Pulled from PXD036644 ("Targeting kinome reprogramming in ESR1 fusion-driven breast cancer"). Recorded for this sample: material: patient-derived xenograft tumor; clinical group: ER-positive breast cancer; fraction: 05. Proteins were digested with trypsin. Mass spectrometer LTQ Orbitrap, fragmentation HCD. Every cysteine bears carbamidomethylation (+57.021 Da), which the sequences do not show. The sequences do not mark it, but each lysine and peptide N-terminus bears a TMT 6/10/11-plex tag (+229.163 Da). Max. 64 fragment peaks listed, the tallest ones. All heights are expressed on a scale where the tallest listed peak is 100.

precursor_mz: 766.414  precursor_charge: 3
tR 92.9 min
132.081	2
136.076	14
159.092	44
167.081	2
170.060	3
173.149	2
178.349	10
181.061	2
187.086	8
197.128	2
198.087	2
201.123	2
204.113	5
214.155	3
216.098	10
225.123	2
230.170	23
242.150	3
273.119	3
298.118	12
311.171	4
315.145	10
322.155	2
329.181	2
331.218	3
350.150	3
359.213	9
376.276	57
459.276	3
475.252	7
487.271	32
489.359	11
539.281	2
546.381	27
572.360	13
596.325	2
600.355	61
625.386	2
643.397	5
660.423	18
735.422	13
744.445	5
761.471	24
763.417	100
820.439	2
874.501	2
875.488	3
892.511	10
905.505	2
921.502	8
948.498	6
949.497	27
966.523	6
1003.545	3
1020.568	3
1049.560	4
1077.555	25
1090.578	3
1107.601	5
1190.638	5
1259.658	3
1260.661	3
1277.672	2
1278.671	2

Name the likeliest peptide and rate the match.
EQLYWQLSQMTNGIK - very strong

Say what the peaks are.
ion	m/z
b4+	763.42
b3+	600.36
y1+	376.28
imm(W)	159.09
b2+	487.27
y3+	546.38
b5+	949.50
b6+	1077.56
y5+	761.47
tag ion	230.17
y4+	660.42
imm(Y)	136.08
a4+	735.42
a3+	572.36
y2+	489.36
SQ internal	216.10
y6+	892.51
WQ internal	315.15
b1+	359.21
a5+	921.50
y8+	1107.60
b7+	1190.64
y5-NH3+	744.45
y4-NH3+	643.40
a6+	1049.56
QLS-H2O internal	311.17
TNG internal	273.12
y7+	1020.57
a2+	459.28
y7-NH3+	1003.55
y6-NH3+	875.49
b8-H2O+ isotope	1260.66
y8-NH3+	1090.58
QL-CO internal	214.16
a1+	331.22
QL internal	242.15
b8-H2O+	1259.66
YW internal	350.15
SQ-H2O internal	198.09
QLS internal	329.18
YW-CO internal	322.16
b8+ isotope	1278.67
b8+	1277.67
LS internal	201.12
y6-H2O+	874.50

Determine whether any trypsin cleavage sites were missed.
Count: 0.